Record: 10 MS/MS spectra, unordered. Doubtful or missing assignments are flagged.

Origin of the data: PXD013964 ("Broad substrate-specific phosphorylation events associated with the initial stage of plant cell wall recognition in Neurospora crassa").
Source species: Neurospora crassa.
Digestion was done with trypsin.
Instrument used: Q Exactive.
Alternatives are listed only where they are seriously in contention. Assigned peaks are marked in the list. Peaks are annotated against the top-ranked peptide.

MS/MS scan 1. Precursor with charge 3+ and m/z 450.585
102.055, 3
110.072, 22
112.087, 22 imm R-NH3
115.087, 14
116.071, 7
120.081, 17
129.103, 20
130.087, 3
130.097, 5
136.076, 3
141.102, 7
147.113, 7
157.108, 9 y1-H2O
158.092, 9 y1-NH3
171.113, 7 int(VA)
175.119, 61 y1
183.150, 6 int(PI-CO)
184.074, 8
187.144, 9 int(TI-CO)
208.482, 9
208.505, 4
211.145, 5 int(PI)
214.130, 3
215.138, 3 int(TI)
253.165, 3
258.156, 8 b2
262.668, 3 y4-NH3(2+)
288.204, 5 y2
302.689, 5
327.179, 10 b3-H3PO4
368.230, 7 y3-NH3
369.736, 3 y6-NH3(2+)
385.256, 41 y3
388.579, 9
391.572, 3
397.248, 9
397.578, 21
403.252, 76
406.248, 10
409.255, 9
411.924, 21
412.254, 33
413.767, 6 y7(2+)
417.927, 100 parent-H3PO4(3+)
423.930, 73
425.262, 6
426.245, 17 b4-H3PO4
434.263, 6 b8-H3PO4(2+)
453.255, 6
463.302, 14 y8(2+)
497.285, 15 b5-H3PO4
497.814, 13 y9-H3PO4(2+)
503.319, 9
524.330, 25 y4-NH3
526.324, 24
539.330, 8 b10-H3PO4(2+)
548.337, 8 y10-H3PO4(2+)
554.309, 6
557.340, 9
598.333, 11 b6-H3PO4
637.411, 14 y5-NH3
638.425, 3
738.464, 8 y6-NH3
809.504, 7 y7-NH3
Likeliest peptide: RTS[Phospho]VATIRPIR
Estimated confidence: 99%

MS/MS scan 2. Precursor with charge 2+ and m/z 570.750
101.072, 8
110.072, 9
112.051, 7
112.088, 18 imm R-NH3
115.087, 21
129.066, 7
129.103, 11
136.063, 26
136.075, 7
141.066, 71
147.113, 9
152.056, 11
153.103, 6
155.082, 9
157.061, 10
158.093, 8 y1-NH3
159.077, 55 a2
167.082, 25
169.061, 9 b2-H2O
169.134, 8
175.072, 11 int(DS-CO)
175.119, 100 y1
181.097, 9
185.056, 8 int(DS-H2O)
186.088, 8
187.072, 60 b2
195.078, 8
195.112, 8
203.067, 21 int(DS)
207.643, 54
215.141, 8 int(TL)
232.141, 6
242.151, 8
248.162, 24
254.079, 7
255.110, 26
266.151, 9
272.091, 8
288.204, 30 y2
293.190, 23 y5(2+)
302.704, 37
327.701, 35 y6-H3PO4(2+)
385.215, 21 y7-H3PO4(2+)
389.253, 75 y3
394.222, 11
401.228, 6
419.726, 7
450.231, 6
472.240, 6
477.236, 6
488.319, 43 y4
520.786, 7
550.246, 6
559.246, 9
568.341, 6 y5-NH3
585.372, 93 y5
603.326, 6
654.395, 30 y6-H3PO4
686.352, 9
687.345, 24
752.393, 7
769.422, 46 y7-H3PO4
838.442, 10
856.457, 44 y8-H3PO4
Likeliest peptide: ADSDS[Phospho]PVTLR
Estimated confidence: 99%

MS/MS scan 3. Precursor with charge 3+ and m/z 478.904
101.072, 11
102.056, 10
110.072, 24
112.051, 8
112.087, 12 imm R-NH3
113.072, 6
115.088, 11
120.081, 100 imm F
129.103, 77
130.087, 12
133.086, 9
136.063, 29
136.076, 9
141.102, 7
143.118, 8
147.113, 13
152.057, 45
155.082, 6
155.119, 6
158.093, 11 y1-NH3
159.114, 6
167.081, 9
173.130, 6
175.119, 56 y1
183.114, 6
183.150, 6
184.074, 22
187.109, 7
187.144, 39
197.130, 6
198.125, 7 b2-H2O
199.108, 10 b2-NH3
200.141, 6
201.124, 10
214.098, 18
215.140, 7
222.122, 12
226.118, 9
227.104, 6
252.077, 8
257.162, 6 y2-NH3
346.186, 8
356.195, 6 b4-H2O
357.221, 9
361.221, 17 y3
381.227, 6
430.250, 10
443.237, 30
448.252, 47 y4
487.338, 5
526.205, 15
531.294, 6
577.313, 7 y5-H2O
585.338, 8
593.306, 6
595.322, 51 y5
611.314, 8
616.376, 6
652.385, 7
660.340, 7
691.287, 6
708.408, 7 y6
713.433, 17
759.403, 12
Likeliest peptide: KSSAAT[Phospho]TLFSSVR
Estimated confidence: 35%
Not ruled out: KSSAATT[Phospho]LFSSVR (prob. 25%); KSS[Phospho]AATTLFSSVR (prob. 15%); KS[Phospho]SAATTLFSSVR (prob. 10%)
These differ only in where the modification sits.

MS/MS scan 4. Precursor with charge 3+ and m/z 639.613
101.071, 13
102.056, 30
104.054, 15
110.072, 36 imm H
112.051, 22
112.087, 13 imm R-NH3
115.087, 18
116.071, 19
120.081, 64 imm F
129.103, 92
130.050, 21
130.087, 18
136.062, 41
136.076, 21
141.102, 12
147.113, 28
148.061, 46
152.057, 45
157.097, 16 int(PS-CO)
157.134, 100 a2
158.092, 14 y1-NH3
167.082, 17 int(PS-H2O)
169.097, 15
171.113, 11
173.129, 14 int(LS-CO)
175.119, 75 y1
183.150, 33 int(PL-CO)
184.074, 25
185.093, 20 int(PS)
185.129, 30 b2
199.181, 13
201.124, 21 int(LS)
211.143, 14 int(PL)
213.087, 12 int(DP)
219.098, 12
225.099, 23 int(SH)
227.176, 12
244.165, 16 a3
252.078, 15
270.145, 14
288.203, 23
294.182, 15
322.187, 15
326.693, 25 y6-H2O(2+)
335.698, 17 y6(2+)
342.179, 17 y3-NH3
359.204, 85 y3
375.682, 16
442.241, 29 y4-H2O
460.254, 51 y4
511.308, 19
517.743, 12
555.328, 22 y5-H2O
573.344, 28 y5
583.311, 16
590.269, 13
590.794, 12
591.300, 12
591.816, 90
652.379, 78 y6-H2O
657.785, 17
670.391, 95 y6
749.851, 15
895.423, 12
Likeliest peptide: ALSHKS[Phospho]S[Phospho]FNDPLTPSR
Estimated confidence: 35%
Not ruled out: ALS[Phospho]HKSS[Phospho]FNDPLTPSR (prob. 25%); ALS[Phospho]HKS[Phospho]SFNDPLTPSR (prob. 20%); another sequence or form (prob. 20%)
These differ only in where the modification sits.

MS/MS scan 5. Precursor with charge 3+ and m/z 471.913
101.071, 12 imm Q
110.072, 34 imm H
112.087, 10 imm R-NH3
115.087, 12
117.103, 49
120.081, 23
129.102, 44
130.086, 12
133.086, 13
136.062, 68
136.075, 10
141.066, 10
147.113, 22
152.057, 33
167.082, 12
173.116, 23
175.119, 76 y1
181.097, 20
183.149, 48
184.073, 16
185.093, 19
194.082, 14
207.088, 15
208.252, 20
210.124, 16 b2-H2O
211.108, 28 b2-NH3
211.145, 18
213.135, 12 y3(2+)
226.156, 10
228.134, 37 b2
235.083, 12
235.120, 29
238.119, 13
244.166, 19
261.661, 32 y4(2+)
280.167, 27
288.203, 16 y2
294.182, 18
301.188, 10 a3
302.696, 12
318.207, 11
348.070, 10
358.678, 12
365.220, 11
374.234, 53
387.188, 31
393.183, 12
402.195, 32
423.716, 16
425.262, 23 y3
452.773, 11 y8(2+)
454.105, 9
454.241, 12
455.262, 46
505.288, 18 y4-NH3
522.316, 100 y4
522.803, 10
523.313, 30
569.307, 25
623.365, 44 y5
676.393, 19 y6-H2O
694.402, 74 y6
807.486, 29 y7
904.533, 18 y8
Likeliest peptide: VQTT[Phospho]PLATPHLR
Estimated confidence: 75%
Not ruled out: VQT[Phospho]TPLATPHLR (prob. 25%)
These differ only in where the modification sits.

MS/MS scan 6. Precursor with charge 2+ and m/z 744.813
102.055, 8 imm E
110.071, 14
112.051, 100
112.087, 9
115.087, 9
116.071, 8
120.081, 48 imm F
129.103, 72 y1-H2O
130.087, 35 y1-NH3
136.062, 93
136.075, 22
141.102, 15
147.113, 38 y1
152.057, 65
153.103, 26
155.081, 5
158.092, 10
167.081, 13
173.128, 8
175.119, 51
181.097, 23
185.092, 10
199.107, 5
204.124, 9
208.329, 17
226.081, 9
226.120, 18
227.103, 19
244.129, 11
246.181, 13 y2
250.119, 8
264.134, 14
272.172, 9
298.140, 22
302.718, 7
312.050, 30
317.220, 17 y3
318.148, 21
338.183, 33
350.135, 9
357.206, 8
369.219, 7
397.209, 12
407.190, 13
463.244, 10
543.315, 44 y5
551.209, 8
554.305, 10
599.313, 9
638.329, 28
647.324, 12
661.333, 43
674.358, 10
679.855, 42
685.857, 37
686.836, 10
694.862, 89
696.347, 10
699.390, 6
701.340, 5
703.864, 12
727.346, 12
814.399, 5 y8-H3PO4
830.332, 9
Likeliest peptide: [Acetyl]-GSFDKS[Phospho]SDPEAVK
Estimated confidence: 60%
Not ruled out: [Acetyl]-GSFDKSS[Phospho]DPEAVK (prob. 25%); another sequence or form (prob. 15%)
These differ only in where the modification sits.

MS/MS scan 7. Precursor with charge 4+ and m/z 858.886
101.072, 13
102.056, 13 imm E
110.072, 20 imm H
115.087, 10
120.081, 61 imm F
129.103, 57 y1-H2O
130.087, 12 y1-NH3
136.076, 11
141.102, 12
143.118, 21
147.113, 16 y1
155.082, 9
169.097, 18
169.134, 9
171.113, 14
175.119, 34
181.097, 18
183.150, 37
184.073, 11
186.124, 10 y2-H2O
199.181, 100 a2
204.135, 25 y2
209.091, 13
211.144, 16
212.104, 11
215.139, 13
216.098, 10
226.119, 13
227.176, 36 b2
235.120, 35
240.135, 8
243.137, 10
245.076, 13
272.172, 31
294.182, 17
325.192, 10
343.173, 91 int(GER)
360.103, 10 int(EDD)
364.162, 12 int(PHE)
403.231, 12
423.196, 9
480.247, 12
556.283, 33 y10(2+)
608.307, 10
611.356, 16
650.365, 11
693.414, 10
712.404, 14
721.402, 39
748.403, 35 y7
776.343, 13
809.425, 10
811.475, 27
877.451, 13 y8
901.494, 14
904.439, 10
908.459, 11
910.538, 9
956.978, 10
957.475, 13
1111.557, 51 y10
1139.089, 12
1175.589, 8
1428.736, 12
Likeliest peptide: ILEDDEDELAGERSES[Phospho]ENPIPHEPSNFVGK
Estimated confidence: 30%
Not ruled out: ILEDDEDELAGERS[Phospho]ESENPIPHEPSNFVGK (prob. 30%); another sequence or form (prob. 40%)
These differ only in where the modification sits.

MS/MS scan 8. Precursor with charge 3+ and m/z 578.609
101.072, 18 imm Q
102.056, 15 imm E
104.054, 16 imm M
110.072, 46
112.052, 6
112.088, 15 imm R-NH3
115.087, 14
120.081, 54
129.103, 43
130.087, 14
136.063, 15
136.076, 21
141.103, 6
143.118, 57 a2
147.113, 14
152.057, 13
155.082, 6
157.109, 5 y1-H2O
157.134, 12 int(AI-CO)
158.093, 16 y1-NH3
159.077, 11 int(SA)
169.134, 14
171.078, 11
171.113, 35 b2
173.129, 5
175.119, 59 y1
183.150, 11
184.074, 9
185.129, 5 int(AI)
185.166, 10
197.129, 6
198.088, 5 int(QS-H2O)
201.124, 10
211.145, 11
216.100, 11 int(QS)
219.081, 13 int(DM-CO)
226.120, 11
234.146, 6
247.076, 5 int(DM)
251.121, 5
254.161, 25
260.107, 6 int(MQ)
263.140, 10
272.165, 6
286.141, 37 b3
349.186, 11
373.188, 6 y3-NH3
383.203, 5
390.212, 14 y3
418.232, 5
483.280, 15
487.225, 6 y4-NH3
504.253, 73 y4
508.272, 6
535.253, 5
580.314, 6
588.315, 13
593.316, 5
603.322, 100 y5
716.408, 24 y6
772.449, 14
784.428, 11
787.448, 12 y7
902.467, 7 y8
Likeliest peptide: GLDMQSAEDAIVNNTR
Estimated confidence: 99%

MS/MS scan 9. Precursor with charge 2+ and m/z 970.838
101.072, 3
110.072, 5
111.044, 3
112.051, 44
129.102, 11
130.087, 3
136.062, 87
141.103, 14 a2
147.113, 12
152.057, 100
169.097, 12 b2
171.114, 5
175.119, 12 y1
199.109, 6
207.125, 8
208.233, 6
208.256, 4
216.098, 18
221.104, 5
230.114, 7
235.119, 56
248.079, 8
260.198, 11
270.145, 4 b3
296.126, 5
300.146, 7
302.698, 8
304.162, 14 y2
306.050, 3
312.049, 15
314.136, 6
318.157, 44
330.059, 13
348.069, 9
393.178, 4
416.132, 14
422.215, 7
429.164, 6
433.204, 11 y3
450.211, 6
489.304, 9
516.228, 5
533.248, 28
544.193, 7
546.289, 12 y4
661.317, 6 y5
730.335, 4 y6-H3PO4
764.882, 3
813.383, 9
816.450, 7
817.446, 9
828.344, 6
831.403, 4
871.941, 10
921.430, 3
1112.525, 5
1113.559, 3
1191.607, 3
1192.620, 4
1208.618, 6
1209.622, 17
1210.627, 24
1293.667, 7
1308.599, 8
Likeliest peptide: APTDDDES[Phospho]TTS[Phospho]DIEER
Estimated confidence: 55%
Not ruled out: APTDDDEST[Phospho]TS[Phospho]DIEER (prob. 10%); APTDDDES[Phospho]T[Phospho]TSDIEER (prob. 5%); another sequence or form (prob. 30%)
These differ only in where the modification sits.

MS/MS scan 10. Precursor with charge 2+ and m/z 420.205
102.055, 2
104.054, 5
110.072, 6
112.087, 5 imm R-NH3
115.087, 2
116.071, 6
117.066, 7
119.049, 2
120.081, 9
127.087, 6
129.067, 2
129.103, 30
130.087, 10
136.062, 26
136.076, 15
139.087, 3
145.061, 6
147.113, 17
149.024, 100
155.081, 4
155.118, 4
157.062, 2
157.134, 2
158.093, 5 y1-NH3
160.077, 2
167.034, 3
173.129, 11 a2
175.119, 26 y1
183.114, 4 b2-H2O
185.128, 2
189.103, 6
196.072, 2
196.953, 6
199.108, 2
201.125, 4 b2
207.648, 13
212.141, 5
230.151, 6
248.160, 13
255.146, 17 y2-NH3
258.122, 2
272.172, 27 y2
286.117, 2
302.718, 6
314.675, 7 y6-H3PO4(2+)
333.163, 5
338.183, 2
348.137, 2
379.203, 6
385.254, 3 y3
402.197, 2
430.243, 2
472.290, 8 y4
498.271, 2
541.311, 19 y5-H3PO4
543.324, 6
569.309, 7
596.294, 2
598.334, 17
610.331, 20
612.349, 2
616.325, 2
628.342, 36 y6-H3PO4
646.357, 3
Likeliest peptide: ISS[Phospho]SLPR
Estimated confidence: 80%
Not ruled out: LSS[Phospho]SLPR (prob. 5%); ISS[Phospho]SIPR (prob. 5%)
These differ only by I and L, which have the same mass.